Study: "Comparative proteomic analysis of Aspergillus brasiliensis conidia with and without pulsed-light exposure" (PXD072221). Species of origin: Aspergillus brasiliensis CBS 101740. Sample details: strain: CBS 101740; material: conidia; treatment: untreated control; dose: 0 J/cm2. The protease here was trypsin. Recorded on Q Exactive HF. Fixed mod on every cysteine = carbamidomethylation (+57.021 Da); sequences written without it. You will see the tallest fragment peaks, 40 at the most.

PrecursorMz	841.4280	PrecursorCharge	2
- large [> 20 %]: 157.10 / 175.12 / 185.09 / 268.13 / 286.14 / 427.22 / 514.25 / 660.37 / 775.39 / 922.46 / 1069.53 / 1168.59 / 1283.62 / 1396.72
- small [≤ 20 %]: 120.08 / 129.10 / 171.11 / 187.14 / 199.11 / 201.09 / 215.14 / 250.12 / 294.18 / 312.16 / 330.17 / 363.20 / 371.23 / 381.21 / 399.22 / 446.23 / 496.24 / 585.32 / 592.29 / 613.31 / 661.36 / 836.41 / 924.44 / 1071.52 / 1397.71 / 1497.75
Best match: SPTLDVFFDTIAAER
Match probability: 99%
PTMs: none | Chemical formula: C76H116N18O25 | Precursor error: +3.3 ppm | Matched intensity: 88% | Backbone bonds with an ion: 10 of 14 | Source protein: Nephrocystin 3-like N-terminal domain-containing protein (ASPBRDRAFT_162737, A0A1L9U5M6) | Precursor neutral mass: 1680.841 Da | Order not fixed by the main ion series: S1-P2, T10-I11, A12-E14
Peak identities: 120.08 -> imm F, 157.10 -> a(2), 171.11 -> internal PT-CO, 175.12 -> y(1), 185.09 -> b(2), 187.14 -> internal TL-CO, 199.11 -> internal PT, 201.09 -> internal AE, 215.14 -> internal TL, 268.13 -> b(3)-H2O, 286.14 -> b(3), 312.16 -> internal TLD-H2O, 330.17 -> internal TLD, 371.23 -> a(4), 381.21 -> b(4)-H2O, 399.22 -> b(4), 427.22 -> internal PTLD, 446.23 -> y(4), 496.24 -> b(5)-H2O, 514.25 -> b(5), 585.32 -> a(6), 613.31 -> b(6), 660.37 -> y(6), 775.39 -> y(7), 922.46 -> y(8), 1069.53 -> y(9), 1168.59 -> y(10), 1283.62 -> y(11), 1497.75 -> y(13)